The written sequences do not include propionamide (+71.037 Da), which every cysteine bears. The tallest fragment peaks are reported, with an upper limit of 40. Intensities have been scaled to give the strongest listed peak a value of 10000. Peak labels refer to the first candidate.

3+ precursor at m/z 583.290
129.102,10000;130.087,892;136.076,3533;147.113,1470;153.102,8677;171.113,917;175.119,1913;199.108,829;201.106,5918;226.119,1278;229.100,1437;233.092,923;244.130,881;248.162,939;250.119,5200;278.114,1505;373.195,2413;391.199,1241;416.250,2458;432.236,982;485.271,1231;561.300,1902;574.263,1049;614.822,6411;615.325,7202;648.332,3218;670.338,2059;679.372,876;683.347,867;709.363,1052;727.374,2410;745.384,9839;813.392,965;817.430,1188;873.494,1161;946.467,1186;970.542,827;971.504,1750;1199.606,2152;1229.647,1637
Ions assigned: 147.11 = y1 +K; 248.16 = y2 +T; 416.25 = y4 +PA; 817.43 = y7 +CVQ; 946.47 = y8 +E; 614.82 = y11^2 +PGK; 278.11 = b2 +NY; 391.20 = b3 +L; 129.10 = y1-18; 130.09 = y1-17; 670.34 = y12-18^2; 727.37 = y13-17^2; 250.12 = a2; 136.08 = imm. Y; 615.33 = y11^2 13C
Potential peptides:
1. NYLEPGKECVQPATK [very likely, 90%]
PTMs: only the fixed ones
Chemical formula: C76H122N20O25S
Theoretical neutral mass: 1746.8611 Da
Intensity explained: 47%
Bond coverage: 8 of 14
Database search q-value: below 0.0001
From protein: Sarcoplasmic/endoplasmic reticulum calcium ATPase 2 (ATP2A2, P16615)
Location: 989-1003
Taxon: Homo sapiens
Order taken from the database: N1-Y2, P5-K7, C9-Q11, P12-A13

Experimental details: The sample is from Homo sapiens. The digestion used trypsin. Instrument: Q Exactive HF, HCD.